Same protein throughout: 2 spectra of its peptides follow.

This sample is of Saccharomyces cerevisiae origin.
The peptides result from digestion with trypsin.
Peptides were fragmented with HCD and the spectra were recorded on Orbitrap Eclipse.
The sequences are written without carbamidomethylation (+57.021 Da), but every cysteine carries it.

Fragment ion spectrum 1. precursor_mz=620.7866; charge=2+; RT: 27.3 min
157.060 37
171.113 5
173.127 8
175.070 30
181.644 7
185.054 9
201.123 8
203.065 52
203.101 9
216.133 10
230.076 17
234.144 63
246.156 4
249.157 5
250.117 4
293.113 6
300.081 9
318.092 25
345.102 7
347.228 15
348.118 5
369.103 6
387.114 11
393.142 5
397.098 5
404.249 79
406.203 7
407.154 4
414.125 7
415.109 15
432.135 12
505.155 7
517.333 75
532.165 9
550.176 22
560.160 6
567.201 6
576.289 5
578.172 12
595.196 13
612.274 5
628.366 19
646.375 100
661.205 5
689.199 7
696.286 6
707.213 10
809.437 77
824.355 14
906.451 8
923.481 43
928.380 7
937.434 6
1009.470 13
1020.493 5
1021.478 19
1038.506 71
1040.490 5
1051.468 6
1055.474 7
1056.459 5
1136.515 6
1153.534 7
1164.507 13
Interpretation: SDDNYELGLSK
P(correct): 99%
Other contenders: nothing close
Ions assigned:
* 234.14 = y2
* 347.23 = y3
* 404.25 = y4
* 517.33 = y5
* 646.38 = y6
* 809.44 = y7
* 923.48 = y8
* 1038.51 = y9
* 1153.53 = y10
* 203.07 = b2
* 318.09 = b3
* 432.14 = b4
* 595.20 = b5
* 216.13 = y2-18
* 628.37 = y6-18
* 906.45 = y8-17
* 1020.49 = y9-18
* 1021.48 = y9-17
* 1136.52 = y10-17
* 185.05 = b2-18
* 300.08 = b3-18
* 414.13 = b4-18
* 415.11 = b4-17
* 578.17 = b5-17
* 707.21 = b6-17
* 175.07 = a2
* 567.20 = a5
* 612.27 = p-17^2+
* 171.11 = internal-LG
* 173.13 = internal-LS-28
* 201.12 = internal-LS
* 230.08 = internal-DN
* 293.11 = internal-YE
* 345.10 = internal-DDN
* 393.14 = internal-DNY
* 407.15 = internal-NYE

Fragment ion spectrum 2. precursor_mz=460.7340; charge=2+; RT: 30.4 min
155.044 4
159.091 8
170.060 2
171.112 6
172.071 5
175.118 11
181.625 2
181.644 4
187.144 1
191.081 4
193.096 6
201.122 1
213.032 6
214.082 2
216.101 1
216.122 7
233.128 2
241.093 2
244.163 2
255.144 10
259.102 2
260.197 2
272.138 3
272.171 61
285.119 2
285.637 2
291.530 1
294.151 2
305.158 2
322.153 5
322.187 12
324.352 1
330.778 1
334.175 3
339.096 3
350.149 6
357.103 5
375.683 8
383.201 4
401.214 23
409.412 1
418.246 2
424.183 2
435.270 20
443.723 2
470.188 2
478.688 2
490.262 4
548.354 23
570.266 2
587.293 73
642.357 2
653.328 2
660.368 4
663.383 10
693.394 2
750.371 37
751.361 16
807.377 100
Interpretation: LGYWEPR
P(correct): 99%
Other contenders: nothing close
Ions assigned:
* 175.12 = y1
* 272.17 = y2
* 401.21 = y3
* 587.29 = y4
* 294.15 = y4^2+
* 375.68 = y5^2+
* 807.38 = y6
* 171.11 = b2
* 334.18 = b3
* 255.14 = y2-17
* 383.20 = y3-18
* 570.27 = y4-17
* 285.64 = y4-17^2+
* 322.15 = internal-YW-28
* 350.15 = internal-YW
* 159.09 = Imm-W
Probable co-eluting peptide: GNSDLLFR (2+), giving b2 172.07, b3 259.10, y2 322.19, y3 435.27, y4 548.35, y5 663.38

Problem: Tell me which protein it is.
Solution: Dipeptidyl aminopeptidase A (STE13, P33894).

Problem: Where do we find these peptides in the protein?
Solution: SDDNYELGLSK (290-300), LGYWEPR (751-757).

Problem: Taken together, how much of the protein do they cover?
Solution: 2% coverage, from 18 of 931 residues.